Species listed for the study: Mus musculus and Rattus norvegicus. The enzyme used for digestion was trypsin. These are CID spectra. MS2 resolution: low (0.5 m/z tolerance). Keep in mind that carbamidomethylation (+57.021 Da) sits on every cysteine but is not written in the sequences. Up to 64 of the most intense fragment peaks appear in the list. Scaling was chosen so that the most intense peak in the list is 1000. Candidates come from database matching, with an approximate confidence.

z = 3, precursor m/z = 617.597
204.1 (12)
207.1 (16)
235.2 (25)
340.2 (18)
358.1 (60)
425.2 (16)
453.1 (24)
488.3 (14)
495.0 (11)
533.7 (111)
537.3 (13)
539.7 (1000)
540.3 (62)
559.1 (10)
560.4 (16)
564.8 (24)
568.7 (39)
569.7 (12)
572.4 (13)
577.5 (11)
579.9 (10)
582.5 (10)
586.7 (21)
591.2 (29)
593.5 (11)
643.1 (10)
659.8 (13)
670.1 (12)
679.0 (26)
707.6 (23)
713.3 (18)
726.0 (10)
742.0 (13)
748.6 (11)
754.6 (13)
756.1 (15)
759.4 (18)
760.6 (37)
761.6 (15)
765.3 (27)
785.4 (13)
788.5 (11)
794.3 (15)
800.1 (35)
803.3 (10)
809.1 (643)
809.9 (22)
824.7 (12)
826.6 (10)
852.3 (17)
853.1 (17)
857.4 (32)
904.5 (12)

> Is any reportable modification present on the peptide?
No modifications to list.

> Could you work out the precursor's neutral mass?
By the relation M = (m/z − 1.00728) × 3, M is 1849.769 Da.

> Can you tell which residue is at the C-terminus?
Lysine (K)

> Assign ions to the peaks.
679.0: y11++, 760.6: y12++ +Y, 809.1: y13++ +P, 539.7: y13+++, 568.7: y14+++ +S, 235.2: b2+ +FS, 533.7: y13-H2O+++

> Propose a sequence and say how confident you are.
FSPYEWHTEEPEDGK 99%

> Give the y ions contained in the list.
y11, y12, y13 and y14.

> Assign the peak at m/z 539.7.
m/z 539.7 = y13+++; the last 13 residues (PYEWHTEEPEDGK), charge 3+.

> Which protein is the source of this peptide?
Glutamate receptor 4 (Gria4, Q9Z2W8, Mus musculus), residues 568 to 582 (other genes whose proteins hold it: 2).

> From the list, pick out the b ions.
b2.